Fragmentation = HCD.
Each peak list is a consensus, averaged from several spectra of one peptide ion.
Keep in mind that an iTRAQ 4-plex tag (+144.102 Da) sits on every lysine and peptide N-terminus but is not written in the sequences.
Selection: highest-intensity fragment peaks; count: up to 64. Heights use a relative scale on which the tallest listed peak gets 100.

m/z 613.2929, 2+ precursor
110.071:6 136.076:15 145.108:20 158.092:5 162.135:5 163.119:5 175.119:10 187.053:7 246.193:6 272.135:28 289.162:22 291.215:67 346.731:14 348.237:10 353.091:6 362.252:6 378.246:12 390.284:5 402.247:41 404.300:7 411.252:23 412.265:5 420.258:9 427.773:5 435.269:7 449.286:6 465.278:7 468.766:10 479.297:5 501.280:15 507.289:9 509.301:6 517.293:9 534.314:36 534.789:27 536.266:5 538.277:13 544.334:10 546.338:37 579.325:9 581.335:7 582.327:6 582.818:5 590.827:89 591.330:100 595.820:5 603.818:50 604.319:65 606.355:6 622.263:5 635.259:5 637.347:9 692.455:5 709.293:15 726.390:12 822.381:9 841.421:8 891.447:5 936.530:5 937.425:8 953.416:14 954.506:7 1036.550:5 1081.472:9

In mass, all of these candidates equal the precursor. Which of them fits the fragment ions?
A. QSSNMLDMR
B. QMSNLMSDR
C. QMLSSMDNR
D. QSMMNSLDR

Answer: C

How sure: firm
Peak labels:
175.119,y1
289.162,y2
622.263,y5
709.293,y6
953.416,y8
517.293,b3
604.319,b4
937.425,b7
158.092,y1-17
272.135,y2-17
145.108,cleaved tag